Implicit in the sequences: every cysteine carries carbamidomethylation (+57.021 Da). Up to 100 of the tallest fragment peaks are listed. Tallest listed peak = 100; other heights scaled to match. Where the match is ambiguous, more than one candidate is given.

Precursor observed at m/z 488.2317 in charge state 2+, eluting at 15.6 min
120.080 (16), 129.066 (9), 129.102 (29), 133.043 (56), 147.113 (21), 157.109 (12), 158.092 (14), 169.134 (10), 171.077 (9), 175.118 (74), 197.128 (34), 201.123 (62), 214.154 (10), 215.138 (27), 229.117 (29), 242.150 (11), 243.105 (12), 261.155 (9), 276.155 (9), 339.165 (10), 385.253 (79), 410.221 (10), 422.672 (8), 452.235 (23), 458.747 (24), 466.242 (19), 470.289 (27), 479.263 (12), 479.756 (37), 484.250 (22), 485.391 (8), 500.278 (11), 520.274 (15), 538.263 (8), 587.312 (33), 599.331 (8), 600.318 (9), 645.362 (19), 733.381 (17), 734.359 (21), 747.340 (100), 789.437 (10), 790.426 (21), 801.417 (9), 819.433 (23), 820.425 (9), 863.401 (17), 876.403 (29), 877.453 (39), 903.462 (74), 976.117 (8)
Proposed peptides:
- VECSDPIR (confidence 99%)
Modified residues: only the fixed ones | Monoisotopic mass: 974.4491 Da | Precursor mass error: -0.3 ppm | Share of listed intensity explained: 39% | Cleavages seen: 5 of 7 | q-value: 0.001 | Protein match: NudC domain-containing protein 1 (C44E4.5, A6PVA1) | Taxon: Caenorhabditis elegans | Measured neutral mass: 974.449 Da | Order not shown by the fragments: V1-E2, P6-I7
Interpreted peaks: 133.043 immonium C(cam) | 157.109 y1-H2O | 158.092 y1-NH3 | 175.118 y1 | 201.123 a2 | 229.117 b2 | 385.253 y3 | 500.278 y4 | 587.312 y5 | 747.340 y6

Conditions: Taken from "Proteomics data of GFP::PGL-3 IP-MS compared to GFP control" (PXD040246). The biological material was derived from Caenorhabditis elegans. Experimental condition: material: embryos; treatment: heat stress (26 °C); extract: GFP-Trap immunoprecipitation. The protein sample was treated with trypsin for digestion. Peptides were fragmented with HCD and the spectra were recorded on Orbitrap Exploris 480.